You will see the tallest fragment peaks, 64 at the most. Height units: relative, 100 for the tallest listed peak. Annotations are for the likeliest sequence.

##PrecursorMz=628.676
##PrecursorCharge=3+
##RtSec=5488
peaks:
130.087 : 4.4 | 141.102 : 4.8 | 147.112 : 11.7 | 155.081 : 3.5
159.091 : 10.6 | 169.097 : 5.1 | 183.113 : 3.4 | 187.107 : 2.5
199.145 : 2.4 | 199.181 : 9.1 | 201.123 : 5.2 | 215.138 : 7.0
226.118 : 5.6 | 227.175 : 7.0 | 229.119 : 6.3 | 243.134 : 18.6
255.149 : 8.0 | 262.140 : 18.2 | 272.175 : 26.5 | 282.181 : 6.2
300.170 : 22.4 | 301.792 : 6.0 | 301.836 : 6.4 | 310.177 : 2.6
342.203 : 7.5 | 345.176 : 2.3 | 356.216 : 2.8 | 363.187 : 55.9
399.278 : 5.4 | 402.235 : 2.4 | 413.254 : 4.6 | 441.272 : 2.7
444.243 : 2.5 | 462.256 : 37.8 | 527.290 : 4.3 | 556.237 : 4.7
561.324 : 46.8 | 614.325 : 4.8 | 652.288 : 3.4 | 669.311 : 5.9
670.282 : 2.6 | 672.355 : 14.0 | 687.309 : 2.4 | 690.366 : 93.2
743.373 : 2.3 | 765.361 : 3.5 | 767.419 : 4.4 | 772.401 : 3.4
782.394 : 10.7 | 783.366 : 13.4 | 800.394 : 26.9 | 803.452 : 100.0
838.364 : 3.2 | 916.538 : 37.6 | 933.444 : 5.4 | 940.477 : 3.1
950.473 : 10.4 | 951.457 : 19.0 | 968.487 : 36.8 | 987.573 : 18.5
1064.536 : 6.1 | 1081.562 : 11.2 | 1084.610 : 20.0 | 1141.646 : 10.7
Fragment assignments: y1 (147.112), y2 (262.140), y3 (363.187), y4 (462.256), y5 (561.324), y6 (690.366), y7 (803.452), y8 (916.538), y9 (987.573), y11 (1141.646), b2 (300.170), b3 (413.254), b5 (614.325), b6 (743.373), b7 (800.394), b9 (968.487), b10 (1081.562), y1-NH3 (130.087), y3-H2O (345.176), y4-H2O (444.243), y6-H2O (672.355), b7-NH3 (783.366), b9-H2O (950.473), b9-NH3 (951.457), b10-NH3 (1064.536), a2 (272.175), a7 (772.401), int. PA-CO (141.102), int. GP (155.081), int. PA (169.097), int. VT-H2O (183.113), int. VV (199.145), int. LI-CO (199.181), int. VT (201.123), int. LE-CO (215.138), int. GPA (226.118), int. LI (227.175), int. EV (229.119), int. LE (243.134), int. PAL (282.181), int. LEV (342.203), int. LLE (356.216), int. LEVV (441.272), imm(W) (159.091)
Putative IDs:
* WLINSEGPALLEVVTDK - 99%
Modifications: none
Calculated monoisotopic mass: 1883.0040 Da
Explained intensity: 88%
Bond coverage: 14 of 16
Source protein: Acetolactate synthase (SMACR_01814, A0A8S9A3I5)
Protein positions: 632-648
Species: Sordaria macrospora
Observed mass: 1883.006 Da
Order taken from the database: W1-L2, N4-S5

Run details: The biological material was derived from Sordaria macrospora. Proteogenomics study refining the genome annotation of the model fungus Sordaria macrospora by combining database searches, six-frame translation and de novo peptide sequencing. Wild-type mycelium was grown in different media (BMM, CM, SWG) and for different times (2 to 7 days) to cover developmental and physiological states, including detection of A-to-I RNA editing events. Recorded for this sample: strain: R19027 (wild type); genotype: wild type; genome: PRJNA391581; material: mycelium; time: 7 days; medium: BMM liquid medium; method: trypsin digestion, pH 8. Digest: trypsin.